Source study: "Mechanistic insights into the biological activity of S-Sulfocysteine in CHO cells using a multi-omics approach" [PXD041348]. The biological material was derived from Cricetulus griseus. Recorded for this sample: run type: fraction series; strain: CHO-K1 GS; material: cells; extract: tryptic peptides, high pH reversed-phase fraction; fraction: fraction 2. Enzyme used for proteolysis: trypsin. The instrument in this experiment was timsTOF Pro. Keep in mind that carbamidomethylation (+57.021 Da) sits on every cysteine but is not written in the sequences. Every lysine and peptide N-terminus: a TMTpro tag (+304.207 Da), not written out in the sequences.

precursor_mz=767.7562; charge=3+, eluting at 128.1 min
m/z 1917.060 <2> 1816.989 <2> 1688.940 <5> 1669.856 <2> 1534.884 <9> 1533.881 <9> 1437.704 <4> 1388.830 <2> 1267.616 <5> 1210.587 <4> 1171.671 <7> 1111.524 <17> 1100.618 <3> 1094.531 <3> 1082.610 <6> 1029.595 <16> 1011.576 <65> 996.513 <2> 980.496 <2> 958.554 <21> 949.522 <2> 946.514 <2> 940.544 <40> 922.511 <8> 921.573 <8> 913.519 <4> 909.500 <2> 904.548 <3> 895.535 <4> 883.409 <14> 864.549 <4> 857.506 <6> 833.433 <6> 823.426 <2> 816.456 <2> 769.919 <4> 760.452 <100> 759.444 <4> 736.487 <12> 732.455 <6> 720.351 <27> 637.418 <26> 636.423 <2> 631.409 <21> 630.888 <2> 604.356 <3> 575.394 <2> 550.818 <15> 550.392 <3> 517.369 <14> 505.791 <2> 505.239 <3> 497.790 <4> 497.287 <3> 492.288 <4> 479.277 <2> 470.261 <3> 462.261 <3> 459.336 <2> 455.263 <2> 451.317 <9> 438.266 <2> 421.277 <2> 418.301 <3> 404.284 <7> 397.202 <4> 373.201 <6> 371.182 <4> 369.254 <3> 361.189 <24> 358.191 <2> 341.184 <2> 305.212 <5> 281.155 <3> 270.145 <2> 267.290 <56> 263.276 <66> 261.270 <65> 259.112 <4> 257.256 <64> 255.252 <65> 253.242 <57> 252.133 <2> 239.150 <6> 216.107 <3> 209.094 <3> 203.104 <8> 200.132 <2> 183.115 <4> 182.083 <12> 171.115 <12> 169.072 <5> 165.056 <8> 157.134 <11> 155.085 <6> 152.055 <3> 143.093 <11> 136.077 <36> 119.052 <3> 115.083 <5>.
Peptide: ENGDYLDVGIGQVSVK
Posterior probability: 0.99
Runners-up: n/a
Mods: only the fixed ones; Chemical formula: C89[13C]14H167N21[15N]4O33; Theoretical neutral mass: 2300.2509 Da; Mass error: -1.8 ppm; Intensity explained: 16%; Backbone bonds with an ion: 12 of 15; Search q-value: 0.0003; Source protein: Phospholipase DDHD2 isoform X4 (Ddhd2, A0A9J7JBA5); Location: 481-496; Species: Cricetulus griseus; Measured neutral mass: 2300.247 Da
What each peak is:
mz,ion
451.317,y1
550.392,y2
637.418,y3
736.487,y4
864.549,y5
921.573,y6
720.351,b4
883.409,b5
996.513,b6
1111.524,b7
1210.587,b8
1267.616,b9
1437.704,b11
904.548,y6-NH3
136.077,immonium Y
305.212,intact tag